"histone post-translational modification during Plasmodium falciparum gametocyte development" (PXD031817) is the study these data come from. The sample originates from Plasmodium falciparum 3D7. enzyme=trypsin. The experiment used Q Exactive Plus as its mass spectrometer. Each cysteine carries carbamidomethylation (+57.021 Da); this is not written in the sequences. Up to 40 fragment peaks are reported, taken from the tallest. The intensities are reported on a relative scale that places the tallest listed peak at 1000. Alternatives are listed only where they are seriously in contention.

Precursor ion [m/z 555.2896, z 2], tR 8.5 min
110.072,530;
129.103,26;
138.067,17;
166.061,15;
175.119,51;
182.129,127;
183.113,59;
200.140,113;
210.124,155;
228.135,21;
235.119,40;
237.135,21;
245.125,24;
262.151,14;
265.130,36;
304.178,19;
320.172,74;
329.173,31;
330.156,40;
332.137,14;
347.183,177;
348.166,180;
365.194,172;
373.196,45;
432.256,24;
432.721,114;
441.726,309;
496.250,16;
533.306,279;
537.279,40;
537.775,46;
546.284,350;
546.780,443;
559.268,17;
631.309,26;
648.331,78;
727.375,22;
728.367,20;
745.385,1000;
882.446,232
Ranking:
- QVHPDTGISR (confident)
Modifications: none | Molecular formula: C46H76N16O16 | Calculated monoisotopic mass: 1108.5625 Da | Mass error: +1.9 ppm | Matched intensity: 88% | Bond coverage: 7 of 9 | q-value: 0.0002 | Protein: Histone H2B (PF3D7_1105100, Q8IIV1) | Taxon: Plasmodium falciparum | Precursor neutral mass: 1108.565 Da | Residues whose order the peaks leave open: Q1-V2, G7-I8
Annotated peaks: immonium H = 110.072; y1 = 175.119; a2 = 200.140; b2-18 = 210.124; b2 = 228.135; int HP = 235.119; int VH = 237.135; y2-17 = 245.125; y2 = 262.151; b3-18 = 347.183; b3-17 = 348.166; b3 = 365.194; y7^2+ = 373.196; y4 = 432.256; y8-18^2+ = 432.721; y8^2+ = 441.726; y5 = 533.306; parent-18^2+ = 546.284; parent-17^2+ = 546.780; b5-18 = 559.268; y6-17 = 631.309; y6 = 648.331; y7-18 = 727.375; y7 = 745.385; y8 = 882.446